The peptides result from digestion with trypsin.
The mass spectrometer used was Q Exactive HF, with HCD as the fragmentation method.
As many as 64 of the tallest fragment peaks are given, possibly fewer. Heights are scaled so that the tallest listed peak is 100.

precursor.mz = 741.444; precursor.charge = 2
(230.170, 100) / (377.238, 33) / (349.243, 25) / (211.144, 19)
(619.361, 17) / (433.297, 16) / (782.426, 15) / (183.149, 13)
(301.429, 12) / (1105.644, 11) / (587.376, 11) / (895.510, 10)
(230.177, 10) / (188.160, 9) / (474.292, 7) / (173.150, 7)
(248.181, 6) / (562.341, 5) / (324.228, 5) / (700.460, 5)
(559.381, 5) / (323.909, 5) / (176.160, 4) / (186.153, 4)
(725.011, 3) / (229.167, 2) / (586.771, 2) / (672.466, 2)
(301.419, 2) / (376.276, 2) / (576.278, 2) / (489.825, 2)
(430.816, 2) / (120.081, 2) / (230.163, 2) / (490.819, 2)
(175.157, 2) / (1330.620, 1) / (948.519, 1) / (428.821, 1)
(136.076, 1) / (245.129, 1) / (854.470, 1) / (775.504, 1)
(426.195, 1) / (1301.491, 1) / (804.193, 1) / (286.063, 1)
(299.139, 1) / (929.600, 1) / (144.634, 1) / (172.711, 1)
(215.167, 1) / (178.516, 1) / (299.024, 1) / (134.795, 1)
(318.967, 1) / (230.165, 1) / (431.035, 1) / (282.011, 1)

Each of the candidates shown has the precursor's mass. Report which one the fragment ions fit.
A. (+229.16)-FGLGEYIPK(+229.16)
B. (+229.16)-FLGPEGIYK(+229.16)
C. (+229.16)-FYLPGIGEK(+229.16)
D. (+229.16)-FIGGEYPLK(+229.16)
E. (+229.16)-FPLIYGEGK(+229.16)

Answer: E ((+229.16)-FPLIYGEGK(+229.16)). Per candidate, the matched b and y ions number 3 for A, 3 for B, 4 for C, 3 for D and 11 for E.

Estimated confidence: very strong, 99%
Fragment annotation: 376.28 = y1; 433.30 = y2; 562.34 = y3; 619.36 = y4; 782.43 = y5; 895.51 = y6; 1105.64 = y8; 377.24 = b1; 474.29 = b2; 587.38 = b3; 700.46 = b4; 349.24 = a1; 559.38 = a3; 672.47 = a4; 183.15 = internal-PL-28; 211.14 = internal-PL; 324.23 = internal-PLI; 120.08 = Imm-F; 136.08 = Imm-Y; 230.17 = intact tag